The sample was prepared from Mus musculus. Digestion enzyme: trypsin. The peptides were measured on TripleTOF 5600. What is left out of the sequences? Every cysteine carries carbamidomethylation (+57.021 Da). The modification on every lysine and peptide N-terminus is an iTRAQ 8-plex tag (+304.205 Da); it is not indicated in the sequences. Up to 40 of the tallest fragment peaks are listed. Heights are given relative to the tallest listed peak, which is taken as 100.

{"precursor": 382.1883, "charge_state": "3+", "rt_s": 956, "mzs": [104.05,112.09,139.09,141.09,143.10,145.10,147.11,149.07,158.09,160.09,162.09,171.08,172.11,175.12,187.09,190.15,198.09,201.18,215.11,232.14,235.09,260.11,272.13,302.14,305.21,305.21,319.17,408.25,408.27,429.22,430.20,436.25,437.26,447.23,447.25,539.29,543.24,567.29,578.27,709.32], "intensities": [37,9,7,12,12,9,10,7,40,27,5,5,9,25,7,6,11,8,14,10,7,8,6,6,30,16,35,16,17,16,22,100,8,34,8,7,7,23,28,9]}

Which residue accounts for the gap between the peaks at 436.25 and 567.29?
Observed difference: 131.04. Matching residue: methionine (M). Residue mass: 131.04.

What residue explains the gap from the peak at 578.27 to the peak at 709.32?
A difference of 131.05 is observed; it matches methionine (M), residue mass 131.04.

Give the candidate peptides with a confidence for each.
MMMQSGR
ID confidence: 0.99

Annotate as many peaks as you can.
* 175.12 = y1
* 232.14 = y2
* 319.17 = y3
* 447.23 = y4
* 578.27 = y5
* 709.32 = y6
* 436.25 = b1
* 567.29 = b2
* 158.09 = y1-17
* 215.11 = y2-17
* 302.14 = y3-17
* 429.22 = y4-18
* 430.20 = y4-17
* 408.27 = a1
* 539.29 = a2
* 260.11 = int. MQ
* 104.05 = imm M
* 112.09 = imm R-17

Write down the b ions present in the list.
b1 and b2.

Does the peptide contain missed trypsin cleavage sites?
No missed sites.